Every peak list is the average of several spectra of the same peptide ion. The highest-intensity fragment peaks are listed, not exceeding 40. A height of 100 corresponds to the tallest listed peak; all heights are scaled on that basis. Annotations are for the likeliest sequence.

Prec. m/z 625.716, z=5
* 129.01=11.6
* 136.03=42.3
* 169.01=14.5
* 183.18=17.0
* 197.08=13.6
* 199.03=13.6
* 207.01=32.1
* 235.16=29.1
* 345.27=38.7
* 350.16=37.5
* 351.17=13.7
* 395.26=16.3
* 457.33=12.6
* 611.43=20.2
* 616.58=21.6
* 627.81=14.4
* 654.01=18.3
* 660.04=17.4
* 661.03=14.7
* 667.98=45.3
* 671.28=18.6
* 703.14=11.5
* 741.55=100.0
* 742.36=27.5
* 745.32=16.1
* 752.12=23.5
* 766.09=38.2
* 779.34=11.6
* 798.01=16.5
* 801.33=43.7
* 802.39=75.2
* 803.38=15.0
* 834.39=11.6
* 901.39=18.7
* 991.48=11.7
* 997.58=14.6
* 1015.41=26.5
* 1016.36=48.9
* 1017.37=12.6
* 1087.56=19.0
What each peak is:
| m/z | ion |
|---|---|
| 345.27 | y3 +PTK |
| 703.14 | y7 |
| 834.39 | y8 +M |
| 997.58 | y9 +Y |
| 741.55 | y13++ |
| 798.01 | y14++ +I |
| 457.33 | b4 |
| 671.28 | b6 +VD |
| 611.43 | b11++ |
| 766.09 | b14++ +IPV |
| 129.01 | y1-H2O |
| 667.98 | b12++ or y18+++ |
| 136.03 | imm Y |
Shortlist:
#1 TFAHVDPVKEPIPVIPTC[Methylthio]HYMMGGIPTK (confidence 0.90)
Calculated monoisotopic mass: 3123.5418 Da; Bonds covered: 9 of 27; Protein match: Succinate dehydrogenase flavoprotein subunit (sdhA, P0AC41); Residues: 336-363; Taxon: Escherichia coli; Order not shown by the fragments: T1-H4, V5-D6, P7-P11, I12-V14, P16-H19, M22-I25, P26-K28

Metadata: The sample derives from Escherichia coli. Fragmentation type: HCD. Fragment tolerance: 0.5 m/z.